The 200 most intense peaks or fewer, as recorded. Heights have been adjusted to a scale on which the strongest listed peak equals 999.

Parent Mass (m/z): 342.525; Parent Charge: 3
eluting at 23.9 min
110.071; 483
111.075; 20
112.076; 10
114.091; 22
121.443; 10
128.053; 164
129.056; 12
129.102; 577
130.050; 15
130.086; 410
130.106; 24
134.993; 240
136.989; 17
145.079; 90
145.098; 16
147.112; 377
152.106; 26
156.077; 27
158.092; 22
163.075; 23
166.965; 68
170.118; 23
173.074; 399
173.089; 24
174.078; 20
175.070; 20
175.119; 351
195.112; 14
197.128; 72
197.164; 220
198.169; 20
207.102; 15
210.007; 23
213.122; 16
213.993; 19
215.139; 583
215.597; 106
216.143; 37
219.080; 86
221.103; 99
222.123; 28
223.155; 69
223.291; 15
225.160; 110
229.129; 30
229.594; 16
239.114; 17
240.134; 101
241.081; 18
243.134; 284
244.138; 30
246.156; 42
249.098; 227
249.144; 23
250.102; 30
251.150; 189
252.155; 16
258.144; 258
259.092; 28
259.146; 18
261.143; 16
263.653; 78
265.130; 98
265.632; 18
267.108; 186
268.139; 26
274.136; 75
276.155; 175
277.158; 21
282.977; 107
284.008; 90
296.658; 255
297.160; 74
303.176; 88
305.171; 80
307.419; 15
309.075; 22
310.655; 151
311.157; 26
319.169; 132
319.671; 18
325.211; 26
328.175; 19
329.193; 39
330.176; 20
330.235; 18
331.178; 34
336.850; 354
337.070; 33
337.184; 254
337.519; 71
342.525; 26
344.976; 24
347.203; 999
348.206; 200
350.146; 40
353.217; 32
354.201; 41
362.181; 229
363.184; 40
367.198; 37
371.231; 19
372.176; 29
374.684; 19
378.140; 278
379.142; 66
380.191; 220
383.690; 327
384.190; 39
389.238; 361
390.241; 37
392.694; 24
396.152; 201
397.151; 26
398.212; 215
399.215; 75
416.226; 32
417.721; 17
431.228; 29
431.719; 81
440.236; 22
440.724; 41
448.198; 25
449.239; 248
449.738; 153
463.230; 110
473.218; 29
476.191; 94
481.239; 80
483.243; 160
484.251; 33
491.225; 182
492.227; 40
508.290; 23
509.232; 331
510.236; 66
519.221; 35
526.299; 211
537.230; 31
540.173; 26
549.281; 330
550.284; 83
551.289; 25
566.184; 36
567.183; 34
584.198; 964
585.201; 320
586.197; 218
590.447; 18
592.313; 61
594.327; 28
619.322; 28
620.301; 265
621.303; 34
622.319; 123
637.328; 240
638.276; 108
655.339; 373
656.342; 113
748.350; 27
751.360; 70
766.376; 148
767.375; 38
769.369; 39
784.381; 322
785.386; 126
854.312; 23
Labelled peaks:
110.071	imm(H)
111.075	imm(H) isotope
129.102	y1-H2O
130.086	y1-NH3
130.106	y1-H2O isotope
147.112	y1
225.160	b2-NH3
258.144	y2-H2O
259.146	y2-H2O isotope
263.653	y4²⁺
276.155	y2
277.158	y2 isotope
310.655	b5-NH3²⁺
311.157	b5-NH3²⁺ isotope
319.169	b5²⁺
319.671	b5²⁺ isotope
328.175	y5²⁺
336.850	p-NH3³⁺
337.184	p-NH3³⁺ isotope
337.519	p-NH3³⁺ 2nd isotope
342.525	p³⁺
353.217	b3-H2O
354.201	b3-NH3
362.181	internal-EHL-H2O
363.184	internal-EHL-H2O isotope
367.198	b6-NH3²⁺
371.231	b3
372.176	internal-LEE
378.140	internal-EEH-H2O
379.142	internal-EEH-H2O isotope
380.191	internal-EHL
383.690	y6-H2O²⁺
384.190	y6-H2O²⁺ isotope
389.238	y3
390.241	y3 isotope
392.694	y6²⁺
396.152	internal-EEH
431.228	b7-H2O²⁺
431.719	b7-NH3²⁺
440.236	b7²⁺
440.724	y7-NH3²⁺
449.239	y7²⁺
449.738	y7²⁺ isotope
483.243	b4-NH3
508.290	y4-H2O
509.232	internal-LEEH
510.236	internal-LEEH isotope
526.299	y4
619.322	b5-H2O
620.301	b5-NH3
621.303	b5-NH3 isotope
637.328	b5
655.339	y5
656.342	y5 isotope
766.376	y6-H2O
767.375	y6-H2O isotope
784.381	y6
785.386	y6 isotope
Top candidate: KLEEHLEK - 70% / KLEEHLQ(deam)K - 20%
Observed mass: 1024.553 Da

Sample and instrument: The sample analysed here came from Homo sapiens. Proteins were proteolysed with trypsin. Fragment ions were generated by HCD.